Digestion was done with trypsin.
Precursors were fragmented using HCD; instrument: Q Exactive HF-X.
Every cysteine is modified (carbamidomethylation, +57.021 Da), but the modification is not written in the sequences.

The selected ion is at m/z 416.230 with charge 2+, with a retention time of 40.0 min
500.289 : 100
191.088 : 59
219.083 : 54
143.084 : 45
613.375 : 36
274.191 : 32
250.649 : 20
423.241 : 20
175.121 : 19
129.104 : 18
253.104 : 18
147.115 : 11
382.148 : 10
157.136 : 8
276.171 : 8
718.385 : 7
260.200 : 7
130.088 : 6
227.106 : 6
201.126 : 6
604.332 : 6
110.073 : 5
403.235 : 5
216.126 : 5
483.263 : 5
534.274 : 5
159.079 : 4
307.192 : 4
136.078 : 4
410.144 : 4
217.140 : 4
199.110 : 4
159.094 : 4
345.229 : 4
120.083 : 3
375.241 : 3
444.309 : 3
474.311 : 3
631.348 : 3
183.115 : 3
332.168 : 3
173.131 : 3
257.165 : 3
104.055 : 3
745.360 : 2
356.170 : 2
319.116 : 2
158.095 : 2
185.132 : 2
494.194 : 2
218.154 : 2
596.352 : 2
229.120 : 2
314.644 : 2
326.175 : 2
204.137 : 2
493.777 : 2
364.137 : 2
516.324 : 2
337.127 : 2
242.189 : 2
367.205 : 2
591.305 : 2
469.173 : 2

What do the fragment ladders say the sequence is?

Converting the precursor at m/z 416.230 (2+) to neutral mass gives 830.445 Da.

Here is the y series, read from the C-terminus and starting from water plus a proton (19.018):
y1 175.121: +156.103 = R
y2 274.191: +99.070 = V
y3 403.235: +129.044 = E
y4 500.289: +97.054 = P
y5 613.375: +113.086 = L/I
Remaining mass between the last y ion and MH+: 218.08 = a gap, perhaps A + M(+15.99), or M + S

b-ion series, N-terminus onward, starting at 1.007 (a proton):
b2 219.083: +218.076 = a gap, perhaps A + M(+15.99), or M + S
b3 332.168: +113.085 = L/I

These singly charged ions give only part of the sequence: [218.076]LPEVR. I and L are not distinguished.

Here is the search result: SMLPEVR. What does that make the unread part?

218.076 Da is SM, whose residues add up to 218.073.
The whole peptide comes to 830.432 Da, against 830.445 measured.

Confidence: 0.99
Fragment assignments: 104.06 immonium M | 158.10 y1-NH3 | 175.12 y1 | 191.09 a2 | 199.11 PE-CO internal | 201.13 EV-CO internal | 219.08 b2 | 227.11 PE internal | 229.12 EV internal | 250.65 y4 2+ | 257.17 y2-NH3 | 274.19 y2 | 307.19 y5 2+ | 326.18 PEV internal | 332.17 b3 | 403.24 y3 | 483.26 y4-NH3 | 500.29 y4 | 596.35 y5-NH3 | 613.38 y5